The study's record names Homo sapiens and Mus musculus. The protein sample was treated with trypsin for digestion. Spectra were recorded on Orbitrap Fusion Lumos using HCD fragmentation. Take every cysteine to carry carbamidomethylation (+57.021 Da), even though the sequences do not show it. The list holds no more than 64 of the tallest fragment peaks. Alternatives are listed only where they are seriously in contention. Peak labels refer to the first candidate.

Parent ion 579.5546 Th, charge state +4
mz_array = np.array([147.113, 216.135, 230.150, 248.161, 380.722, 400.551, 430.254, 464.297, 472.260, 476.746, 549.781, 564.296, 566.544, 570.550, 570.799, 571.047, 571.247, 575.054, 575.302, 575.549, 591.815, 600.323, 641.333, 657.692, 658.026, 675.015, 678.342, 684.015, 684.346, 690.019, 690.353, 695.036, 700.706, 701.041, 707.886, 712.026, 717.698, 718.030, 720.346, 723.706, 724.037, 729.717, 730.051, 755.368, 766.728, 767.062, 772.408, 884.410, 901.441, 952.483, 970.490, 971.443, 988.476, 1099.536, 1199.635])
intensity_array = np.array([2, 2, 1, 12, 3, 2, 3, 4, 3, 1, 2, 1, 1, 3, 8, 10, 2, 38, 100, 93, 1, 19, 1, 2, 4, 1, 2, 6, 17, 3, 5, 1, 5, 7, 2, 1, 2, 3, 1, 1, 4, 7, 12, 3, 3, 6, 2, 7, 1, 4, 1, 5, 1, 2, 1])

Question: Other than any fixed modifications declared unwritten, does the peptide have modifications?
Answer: Nope.

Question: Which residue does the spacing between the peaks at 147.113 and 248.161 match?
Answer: The spacing of 101.048 matches threonine (T), whose residue mass is 101.048.

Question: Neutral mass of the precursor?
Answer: That works out to 2314.189 Da: (m/z − 1.00728) × 4.

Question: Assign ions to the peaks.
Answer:
y(1)	147.11
y(2)	248.16
y(7)(2+)	430.25
y(10)	1199.64
y(10)(2+)	600.32
y(10)(3+)	400.55
y(12)(2+)	707.89
y(12)(3+)	472.26
y(17)(3+)	657.69
y(18)(3+)	700.71
y(19)(3+)	729.72
b(8)	901.44
b(9)	988.48
b(18)(3+)	690.02
b(19)(3+)	723.71
y(2)-H2O	230.15
y(10)-NH3(2+)	591.82
b(5)-NH3	571.25
b(7)-NH3	755.37
b(8)-NH3	884.41
b(9)-NH3	971.44
b(10)-NH3	1099.54
b(10)-H2O(2+)	549.78
b(13)-NH3(2+)	720.35
p-H2O(4+)	575.05
p-NH3(4+)	575.30
p(3+)	772.41
int SK	216.14
p-NH3(4+) isotope	575.55
y(17)(3+) isotope	658.03
b(18)(3+) isotope	690.35
y(18)(3+) isotope	701.04
y(19)(3+) isotope	730.05

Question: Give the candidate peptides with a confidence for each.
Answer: {"QSESRLAESKPNENRLVETK": 0.99}

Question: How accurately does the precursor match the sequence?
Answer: A theoretical m/z of 579.5542 puts the error at +0.7 ppm.

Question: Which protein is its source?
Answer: Nipped-B-like protein (NIPBL, Q6KC79, Homo sapiens), residues 615 to 634.

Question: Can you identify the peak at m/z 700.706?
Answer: That's y(18)(3+) at m/z 700.706, in other words the last 18 residues (ESRLAESKPNENRLVETK), charge 3+.